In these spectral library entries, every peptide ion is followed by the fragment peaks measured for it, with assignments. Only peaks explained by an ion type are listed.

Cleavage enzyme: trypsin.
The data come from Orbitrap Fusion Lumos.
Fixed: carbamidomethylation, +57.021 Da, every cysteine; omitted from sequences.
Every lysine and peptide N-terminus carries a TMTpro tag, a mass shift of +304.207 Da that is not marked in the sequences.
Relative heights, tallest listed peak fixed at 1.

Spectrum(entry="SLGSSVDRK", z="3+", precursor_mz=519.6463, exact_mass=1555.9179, productMz=[304.21, 305.21, 392.25, 451.32, 477.34, 505.33, 513.64, 553.81, 562.35, 590.39, 649.38, 705.42, 718.40, 736.41, 804.49, 950.51, 1035.57, 1052.60], abundance=[1.00, 0.56, 0.55, 0.47, 0.09, 0.26, 0.24, 0.19, 0.25, 0.20, 0.39, 0.49, 0.27, 0.48, 0.12, 0.59, 0.12, 0.21], annotation=["y2²⁺", "intact tag", "b1", "y1", "a2", "b2", "precursor-H2O³⁺", "b8²⁺", "b3", "y2-NH3", "b4", "y3-NH3", "b5-H2O", "b5", "y4-NH3", "b7", "y7-NH3", "y7"])
Assignment confidence: 0.99

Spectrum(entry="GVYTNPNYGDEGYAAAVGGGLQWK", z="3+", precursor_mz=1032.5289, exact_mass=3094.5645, productMz=[136.08, 212.10, 285.16, 302.10, 305.21, 359.12, 362.24, 375.16, 451.32, 461.30, 547.21, 624.37, 637.40, 676.25, 725.41, 748.43, 765.46, 811.46, 821.45, 839.46, 878.54, 935.56, 992.58, 1049.60, 1148.67, 1185.62, 1213.61, 1219.71, 1270.63, 1290.75, 1361.78, 1385.66, 1514.70, 1571.72], abundance=[0.09, 0.07, 0.03, 0.05, 0.04, 0.03, 0.04, 0.05, 0.49, 0.20, 0.10, 0.19, 0.49, 0.06, 0.21, 0.09, 0.20, 0.07, 0.09, 1.00, 0.06, 0.11, 0.17, 0.55, 0.14, 0.06, 0.22, 0.12, 0.06, 0.07, 0.04, 0.08, 0.04, 0.04], annotation=["imm(Y)", "NP internal", "AVGG internal", "GDE internal", "intact tag", "GDEG internal", "b1", "PNY internal", "y1", "b2", "PNYGD internal", "b3", "y2", "PNYGDE internal", "b4", "y3-NH3", "y3", "a5", "b5-H2O", "b5", "y4", "y5", "y6", "y7", "y8", "a8", "b8", "y9", "b9", "y10", "y11", "b10", "b11", "b12"])
Assignment confidence: 0.99

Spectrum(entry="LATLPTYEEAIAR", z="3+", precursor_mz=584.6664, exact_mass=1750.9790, productMz=[136.08, 175.12, 305.21, 390.30, 418.30, 430.28, 489.34, 525.26, 559.32, 572.37, 590.38, 685.46, 688.36, 703.46, 851.42, 952.47, 1031.51, 1049.52], abundance=[1.00, 0.23, 0.15, 0.06, 0.33, 0.09, 0.32, 0.07, 0.22, 0.32, 0.60, 0.15, 0.32, 0.25, 0.42, 0.22, 0.11, 0.42], annotation=["imm(Y)", "y1", "intact tag", "a1", "b1", "y4", "b2", "y9²⁺", "y5", "b3-H2O", "b3", "b4-H2O", "y6", "b4", "y7", "y8", "y9-H2O", "y9"])
Assignment confidence: 0.99

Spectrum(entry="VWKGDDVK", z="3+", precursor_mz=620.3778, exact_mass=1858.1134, productMz=[305.21, 376.29, 404.28, 451.32, 511.83, 550.39, 597.86, 635.39, 655.37, 665.41, 704.91, 728.42, 780.44, 837.46], abundance=[0.51, 0.38, 1.00, 0.55, 0.14, 0.50, 0.26, 0.16, 0.61, 0.35, 0.16, 0.54, 0.12, 0.41], annotation=["intact tag", "a1", "b1", "y1", "b3²⁺", "y2", "b5²⁺", "y6²⁺", "b6²⁺", "y3", "b7²⁺", "y7²⁺", "y4", "y5"])
Assignment confidence: 0.99

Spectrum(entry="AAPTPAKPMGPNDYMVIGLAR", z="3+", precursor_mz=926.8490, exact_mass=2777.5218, productMz=[175.12, 305.21, 348.26, 376.25, 416.26, 419.29, 447.29, 529.34, 544.34, 617.39, 623.39, 628.41, 645.39, 737.44, 759.45, 765.95, 767.38, 767.88, 785.48, 799.50, 813.48, 921.18, 922.51, 929.01, 983.53, 984.03, 1010.55, 1037.54, 1067.57, 1068.08, 1076.07, 1166.62, 1167.13, 1202.14, 1202.64, 1245.78, 1248.64, 1305.66, 1436.70, 1516.73, 1533.75], abundance=[0.10, 0.21, 0.11, 0.54, 0.14, 0.09, 0.72, 0.10, 0.05, 0.07, 0.81, 0.07, 0.34, 0.13, 0.07, 0.10, 0.04, 0.05, 0.04, 0.15, 0.13, 0.08, 0.52, 0.08, 0.08, 0.14, 0.04, 0.05, 0.22, 0.39, 0.05, 0.16, 0.28, 0.07, 0.15, 0.05, 0.17, 0.30, 0.07, 0.05, 1.00], annotation=["y1", "intact tag", "a1", "b1", "y4", "a2", "b2", "y5", "b3", "a4", "b7²⁺", "y6", "b4", "b9²⁺", "y7", "b10²⁺", "y14²⁺", "y14²⁺ 13C", "a6", "PTPAK internal", "b6", "precursor-NH3³⁺", "y8", "b13²⁺", "y15²⁺", "y15²⁺ 13C", "b14²⁺", "y9", "y17²⁺", "y17²⁺ 13C", "b15²⁺", "y19²⁺", "y19²⁺ 13C", "y20²⁺", "y20²⁺ 13C", "b7", "y11", "y12", "y13", "y14-NH3", "y14"])
Assignment confidence: 0.99

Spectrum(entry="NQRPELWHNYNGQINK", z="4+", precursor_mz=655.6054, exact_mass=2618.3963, productMz=[110.07, 305.21, 352.21, 451.32, 455.92, 465.26, 493.93, 521.80, 548.28, 565.36, 586.30, 586.63, 605.31, 614.84, 683.37, 740.39, 789.48, 821.92, 863.52, 878.95, 962.97, 963.47, 1042.60, 1228.67, 1229.68], abundance=[0.14, 0.15, 0.07, 0.35, 0.21, 0.12, 0.71, 0.15, 0.15, 1.00, 0.16, 0.30, 0.45, 0.40, 0.44, 0.42, 0.05, 0.08, 0.08, 0.12, 0.05, 0.09, 0.05, 0.06, 0.06], annotation=["imm(H)", "intact tag", "b3²⁺", "y1", "b8³⁺", "b5²⁺", "b9³⁺", "b6²⁺", "b10³⁺", "y2", "b11³⁺", "b11³⁺ 13C", "b12³⁺", "b7²⁺", "b8²⁺", "b9²⁺", "y4-NH3", "b10²⁺", "y5", "b11²⁺", "b13-NH3²⁺", "b13-NH3²⁺ 13C", "b6", "b7", "b7 13C"])
Assignment confidence: 0.99